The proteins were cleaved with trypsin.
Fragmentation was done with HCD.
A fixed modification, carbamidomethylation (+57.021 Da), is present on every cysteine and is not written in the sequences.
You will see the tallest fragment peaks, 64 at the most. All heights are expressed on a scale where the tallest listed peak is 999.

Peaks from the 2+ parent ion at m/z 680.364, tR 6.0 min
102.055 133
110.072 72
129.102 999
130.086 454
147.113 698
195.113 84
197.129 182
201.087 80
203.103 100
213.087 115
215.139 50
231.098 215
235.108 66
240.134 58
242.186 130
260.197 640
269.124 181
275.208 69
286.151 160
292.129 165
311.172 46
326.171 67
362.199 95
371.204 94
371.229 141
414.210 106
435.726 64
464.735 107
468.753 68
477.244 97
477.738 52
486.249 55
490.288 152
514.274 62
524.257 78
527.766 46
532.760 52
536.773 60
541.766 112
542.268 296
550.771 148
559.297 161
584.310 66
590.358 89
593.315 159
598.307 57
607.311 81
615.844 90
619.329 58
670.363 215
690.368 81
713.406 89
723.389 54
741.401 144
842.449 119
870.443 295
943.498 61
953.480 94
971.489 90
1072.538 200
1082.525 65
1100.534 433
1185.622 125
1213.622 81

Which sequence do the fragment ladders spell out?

For precursor m/z 680.364 and charge 2+: neutral mass 1358.713 Da.

y series, read from the C-terminus, starting from water plus a proton (19.018):
y1 147.113: +128.095 = K
y2 260.197: +113.084 = L/I
y4 490.288: +230.091 = a gap that fits E + T, or M + V (order open)
y5 619.329: +129.041 = E
y6 690.368: +71.039 = A
How far from the last y ion to MH+? 669.35 = a gap that this step does not resolve

The b series is read from the N-terminus and starts from a proton (1.007):
b2 286.151: +285.144 = a gap that fits E + R, or V + W (order open)
b3 414.210: +128.059 = Q
b4 542.268: +128.058 = Q
b5 670.363: +128.095 = K
b6 741.401: +71.038 = A
b7 870.443: +129.042 = E
b8 971.489: +101.046 = T
b9 1100.534: +129.045 = E
b10 1213.622: +113.088 = L/I
Interval from the last b ion to the full peptide (MH+ less H2O): 128.09 = K

Putting the steps together: {285.144}QQKAETELK. This is not a full sequence. L is written for L/I.

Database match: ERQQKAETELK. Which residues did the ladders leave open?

- ER: calculated 285.144, observed 285.144
The whole peptide comes to 1358.715 Da, against 1358.713 measured.

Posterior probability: 99%
Matched peaks:
| m/z | ion |
|---|---|
| 129.102 | y1-H2O |
| 147.113 | y1 |
| 260.197 | y2 |
| 130.086 | y1-NH3 |
| 1100.534 | b9 |
| 542.268 | b4 |
| 870.443 | b7 |
| 670.363 | b5 |
| 231.098 | internal-ET |
| 1072.538 | a9 |
| 269.124 | b2-NH3 |
| 286.151 | b2 |
| 490.288 | y4 |
| 550.771 | b9++ |
| 741.401 | b6 |
| 371.229 | y3-H2O |
| 102.055 | a1 |
| 242.186 | y2-H2O |
| 1185.622 | a10 |
| 842.449 | a7 |
| 213.087 | internal-ET-H2O |
| 541.766 | b9-H2O++ |
| 414.210 | b3 |
| 203.103 | internal-ET-CO |
| 477.244 | b8-H2O++ |
| 362.199 | b6-H2O++ |
| 371.204 | b6++ |
| 953.480 | b8-H2O |
| 971.489 | b8 |
| 615.844 | y10++ |
| 713.406 | a6 |
| 690.368 | y6 |
| 1213.622 | b10 |
| 607.311 | b10++ |
| 201.087 | internal-AE |
| 524.257 | b4-H2O |
| 1082.525 | b9-H2O |
| 435.726 | b7++ |
| 514.274 | a4 |
| 943.498 | a8 |
| 619.329 | y5 |
| 598.307 | b10-H2O++ |
| 486.249 | b8++ |
| 723.389 | b6-H2O |
| 477.738 | b8-NH3++ |